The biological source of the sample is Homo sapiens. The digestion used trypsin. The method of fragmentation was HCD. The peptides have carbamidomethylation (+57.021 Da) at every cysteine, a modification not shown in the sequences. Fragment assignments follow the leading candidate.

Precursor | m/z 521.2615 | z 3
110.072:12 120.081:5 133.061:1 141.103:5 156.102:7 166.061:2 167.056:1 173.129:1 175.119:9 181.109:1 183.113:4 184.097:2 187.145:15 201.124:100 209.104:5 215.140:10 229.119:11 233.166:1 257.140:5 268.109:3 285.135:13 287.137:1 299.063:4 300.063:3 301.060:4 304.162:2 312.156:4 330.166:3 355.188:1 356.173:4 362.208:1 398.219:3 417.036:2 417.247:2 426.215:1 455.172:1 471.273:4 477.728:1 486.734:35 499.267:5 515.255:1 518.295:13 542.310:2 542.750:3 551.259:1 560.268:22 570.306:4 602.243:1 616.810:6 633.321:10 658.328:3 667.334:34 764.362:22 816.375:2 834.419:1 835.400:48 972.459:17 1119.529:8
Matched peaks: imm(H) = 110.072, imm(F) = 120.081, y1 = 175.119, int HA-28 = 181.109, int IT-28 = 187.145, a2 = 201.124, int HA = 209.104, int IT = 215.140, b2 = 229.119, int FH-28 = 257.140, int FH = 285.135, y2-17 = 287.137, y2 = 304.162, b3-18 = 312.156, b3 = 330.166, b6-18(2+) = 355.188, int FHA = 356.173, int TLF = 362.208, int LFH = 398.219, y3 = 417.247, int HAMD = 455.172, y8-18(2+) = 477.728, y8(2+) = 486.734, int TLFH = 499.267, precursor-18(3+) = 515.255, y4 = 518.295, y9-18(2+) = 551.259, y9(2+) = 560.268, y10(2+) = 616.810, y5 = 633.321, y11-18(2+) = 658.328, y11(2+) = 667.334, y6 = 764.362, y7 = 835.400, y8 = 972.459, y9 = 1119.529
Interpretation: DITLFHAMDTLQ(+0.98)R (very high, 99%)
Elemental formula: C68H108N18O22S | Error: +1.3 ppm | Share of listed intensity explained: 88% | Bonds covered: 11 of 12 | From protein: Metastasis-associated protein MTA2 (MTA2, O94776) | Position in protein: 228-240 | Observed mass: 1560.763 Da | Stretches of unproven order: D1-I2